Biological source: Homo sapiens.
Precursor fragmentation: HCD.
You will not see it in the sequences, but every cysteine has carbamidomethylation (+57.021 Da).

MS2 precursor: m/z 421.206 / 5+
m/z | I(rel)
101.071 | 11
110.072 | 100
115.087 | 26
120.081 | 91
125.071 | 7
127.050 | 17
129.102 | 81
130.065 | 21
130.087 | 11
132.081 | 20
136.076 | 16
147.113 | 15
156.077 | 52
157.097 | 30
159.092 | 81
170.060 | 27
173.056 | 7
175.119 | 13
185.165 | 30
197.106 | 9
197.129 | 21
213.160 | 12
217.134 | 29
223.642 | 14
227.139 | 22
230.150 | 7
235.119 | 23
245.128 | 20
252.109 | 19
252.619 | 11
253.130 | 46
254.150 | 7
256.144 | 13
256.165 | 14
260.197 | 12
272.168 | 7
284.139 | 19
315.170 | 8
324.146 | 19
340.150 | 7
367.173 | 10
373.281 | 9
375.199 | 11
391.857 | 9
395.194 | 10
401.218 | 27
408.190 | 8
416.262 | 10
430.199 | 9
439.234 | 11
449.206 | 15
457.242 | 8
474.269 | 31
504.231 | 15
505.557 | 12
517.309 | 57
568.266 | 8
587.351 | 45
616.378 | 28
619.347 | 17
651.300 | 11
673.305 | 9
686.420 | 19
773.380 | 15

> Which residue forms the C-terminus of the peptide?
Histidine, written H.

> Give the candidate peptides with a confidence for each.
TKPFPWGDGNHTLFHNPH
P(correct): 0.99

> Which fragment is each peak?
imm. H: 110.07
imm. F: 120.08
imm. W: 159.09
y1: 156.08
y2: 253.13
b4: 474.27
y2-H2O: 235.12
y12+++: 449.21
y4: 504.23
y5: 651.30
y4++: 252.62
y3: 367.17
y12++: 673.31
y10+++: 391.86
y11+++: 430.20
b4-NH3: 457.24
b2: 230.15